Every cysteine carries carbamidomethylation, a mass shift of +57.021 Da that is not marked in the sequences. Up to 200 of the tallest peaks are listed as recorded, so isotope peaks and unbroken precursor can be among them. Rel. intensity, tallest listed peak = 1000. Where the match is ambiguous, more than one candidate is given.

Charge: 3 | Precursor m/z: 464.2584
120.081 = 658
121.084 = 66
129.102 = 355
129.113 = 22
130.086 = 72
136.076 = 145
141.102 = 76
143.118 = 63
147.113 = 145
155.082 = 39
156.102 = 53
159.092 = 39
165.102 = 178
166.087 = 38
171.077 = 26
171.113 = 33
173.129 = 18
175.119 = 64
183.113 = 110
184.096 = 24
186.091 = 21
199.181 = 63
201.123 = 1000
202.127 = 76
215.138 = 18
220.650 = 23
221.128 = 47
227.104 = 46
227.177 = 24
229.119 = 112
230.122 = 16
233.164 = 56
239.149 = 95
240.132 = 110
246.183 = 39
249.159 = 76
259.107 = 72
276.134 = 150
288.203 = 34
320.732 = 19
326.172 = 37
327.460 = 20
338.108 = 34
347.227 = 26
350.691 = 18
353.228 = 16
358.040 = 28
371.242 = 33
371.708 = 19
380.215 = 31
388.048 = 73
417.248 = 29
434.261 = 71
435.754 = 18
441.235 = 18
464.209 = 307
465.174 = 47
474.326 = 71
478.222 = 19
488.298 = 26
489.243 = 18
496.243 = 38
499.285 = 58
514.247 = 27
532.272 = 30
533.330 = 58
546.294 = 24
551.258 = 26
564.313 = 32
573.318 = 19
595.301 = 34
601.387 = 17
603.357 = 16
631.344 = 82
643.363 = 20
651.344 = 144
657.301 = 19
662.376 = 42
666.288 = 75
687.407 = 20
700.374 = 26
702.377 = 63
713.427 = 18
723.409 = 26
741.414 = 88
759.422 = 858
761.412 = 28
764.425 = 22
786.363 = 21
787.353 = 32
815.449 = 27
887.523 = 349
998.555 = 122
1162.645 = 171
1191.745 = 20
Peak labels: y1 +K (147.113) | y2 +V (246.183) | y3 +T (347.227) | y4 +S (434.261) | y5 +V (533.330) | y6 +E (662.376) | y7 +P (759.422) | y7++ (380.215) | y8 +K (887.523) | y10 +FQ (1162.645) | b2 +DL (229.119) | y1-H2O (129.102) | y1-NH3 (130.086) | y7-H2O (741.414) | y7-NH3++ (371.708) | y8-NH3++ (435.754) | y9-NH3 (998.555) | y9-H2O++ (499.285) | y10-NH3++ (573.318) | a2 (201.123) | internal PE (227.104) | internal FQ (276.134) | internal PEV (326.172) | immonium F (120.081) | immonium F M+1 (121.084) | a2 M+1 (202.127) | b2 M+1 (230.122)
Top hit: DLFQKPEVSTVK
Chance of being right: 99%
Molecular formula: C63H103N15O20
Calculated monoisotopic mass: 1389.7504 Da
Intensity explained: 59%
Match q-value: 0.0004
Measured neutral mass: 1389.753 Da

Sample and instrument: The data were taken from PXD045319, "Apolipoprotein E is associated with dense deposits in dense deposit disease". Taxon: Homo sapiens. Sample conditions: material: laser-microdissected glomeruli (FFPE kidney biopsy). The digestion used trypsin.